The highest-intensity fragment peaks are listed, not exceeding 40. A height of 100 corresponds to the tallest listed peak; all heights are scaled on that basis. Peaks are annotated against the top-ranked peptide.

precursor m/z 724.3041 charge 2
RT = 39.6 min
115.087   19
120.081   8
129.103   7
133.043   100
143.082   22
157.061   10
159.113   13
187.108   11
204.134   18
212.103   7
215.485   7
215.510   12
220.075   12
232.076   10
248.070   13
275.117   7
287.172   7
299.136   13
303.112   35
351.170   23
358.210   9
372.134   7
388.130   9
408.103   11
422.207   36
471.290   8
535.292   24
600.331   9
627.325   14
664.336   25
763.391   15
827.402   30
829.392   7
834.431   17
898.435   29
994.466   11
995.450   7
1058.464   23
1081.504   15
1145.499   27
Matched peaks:
* 133.043 = immonium C(cam)
* 422.207 = y4
* 303.112 = b3
* 827.402 = y7
* 898.435 = y8
* 1145.499 = y10
* 664.336 = y6
* 535.292 = y5
* 351.170 = y3
* 1058.464 = y9
* 143.082 = b2
* 115.087 = a2
* 204.134 = y2
* 834.431 = y8-CH4SO
* 1081.504 = y10-CH4SO
* 248.070 = C[Carbamidomethyl]S internal
* 220.075 = C[Carbamidomethyl]S-CO internal
* 994.466 = y9-CH4SO
* 408.103 = C[Carbamidomethyl]SC[Carbamidomethyl] internal
* 187.108 = y2-NH3
* 232.076 = AC[Carbamidomethyl] internal
* 358.210 = y4-CH4SO
* 471.290 = y5-CH4SO
* 129.103 = y1-H2O
* 275.117 = a3
* 287.172 = y3-CH4SO
* 372.134 = b4-H2O
Peptide: AAC[Carbamidomethyl]SC[Carbamidomethyl]AYELAM[Oxidation]GK
Reliability: 0.99
Other possibilities: none
Modified residues: carbamidomethylation on C3, carbamidomethylation on C5 and oxidation on M11 | Molecular formula: C58H94N16O21S3 | Calculated monoisotopic mass: 1446.5942 Da | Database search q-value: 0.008 | Taxon: Saccharomyces cerevisiae | Measured neutral mass: 1446.594 Da | Order not shown by the fragments: G12-K13

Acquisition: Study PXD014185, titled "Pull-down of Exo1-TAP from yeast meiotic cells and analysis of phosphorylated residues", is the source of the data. Sampled organism(s): Saccharomyces cerevisiae. Study of how the Cdc5 kinase phosphorylates the nuclease Exo1 during meiotic recombination in budding yeast. TAP-tagged Exo1 was pulled down from synchronous ndt80-deleted meiotic cells after induction of CDC5, and the gel band was analysed to map phosphorylated residues. TAP pull-down on IgG magnetic beads with benzonase, SDS-PAGE, Exo1-TAP band excised, in-gel trypsin/LysC digestion; nanoLC C18 91 min gradient, Q Exactive HF-X, top20 HCD DDA. Recorded for this sample: strain: VBD2070; material: meiotic cells; genotype: ndt80 deletion, Exo1-TAP, inducible CDC5; treatment: CDC5 induction; time: 8 h 15 min in meiosis (1 h 15 min after CDC5 induction); medium: sporulation medium; extract: Exo1-TAP pull-down, excised gel band. Protease: trypsin. Instrument = Q Exactive HF-X; fragmentation = HCD.